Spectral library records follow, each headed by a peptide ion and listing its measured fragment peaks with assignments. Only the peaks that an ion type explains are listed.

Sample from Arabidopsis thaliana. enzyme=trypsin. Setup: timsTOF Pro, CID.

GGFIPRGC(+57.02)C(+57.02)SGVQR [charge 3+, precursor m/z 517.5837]
262.122 = 2 [b(3)]
303.183 = 2 [y(2)]
375.197 = 1 [b(4)]
459.261 = 1 [y(4)]
479.573 = 4 [y(12)+++]
511.908 = 3 [p-NH3+++]
529.280 = 2 [y(5)-NH3]
546.292 = 2 [y(5)]
580.271 = 5 [y(10)-NH3++]
645.324 = 8 [y(11)++]
747.368 = 2 [y(13)++]
923.384 = 1 [y(8)]
1176.550 = 100 [y(10)]
P(correct): 99%

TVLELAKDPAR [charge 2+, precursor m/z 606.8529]
314.210 = 31 [b(3)]
329.193 = 5 [y(6)++]
343.216 = 69 [y(3)]
443.251 = 100 [b(4)]
458.244 = 32 [y(4)]
497.796 = 18 [y(9)-H2O++]
506.802 = 86 [y(9)++]
586.343 = 94 [y(5)]
657.378 = 45 [y(6)]
755.473 = 20 [b(7)]
770.468 = 63 [y(7)]
870.516 = 10 [b(8)]
899.496 = 31 [y(8)]
1012.606 = 10 [y(9)]
P(correct): 99%

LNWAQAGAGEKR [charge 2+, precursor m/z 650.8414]
271.146 = 2 [AQA internal]
273.138 = 4 [NW-CO internal]
301.134 = 6 [NW internal]
303.221 = 12 [y(2)]
336.181 = 2 [y(7)-NH3++]
386.187 = 8 [WAQ internal]
397.198 = 5 [b(3)-NH3]
399.724 = 2 [y(8)-H2O++]
408.729 = 4 [y(8)++]
414.224 = 13 [b(3)]
432.265 = 2 [y(3)]
485.260 = 3 [b(4)]
489.281 = 3 [y(4)]
560.323 = 5 [y(5)]
594.311 = 16 [y(11)++]
613.314 = 3 [b(5)]
617.348 = 64 [y(6)]
642.338 = 8 [p-NH3++]
688.382 = 43 [y(7)]
798.431 = 4 [y(8)-H2O]
799.422 = 11 [y(8)-NH3]
816.447 = 39 [y(8)]
887.488 = 32 [y(9)]
1055.549 = 14 [y(10)-H2O]
1073.565 = 42 [y(10)]
1187.613 = 3 [y(11)]
1300.701 = 100 [p]
P(correct): 99%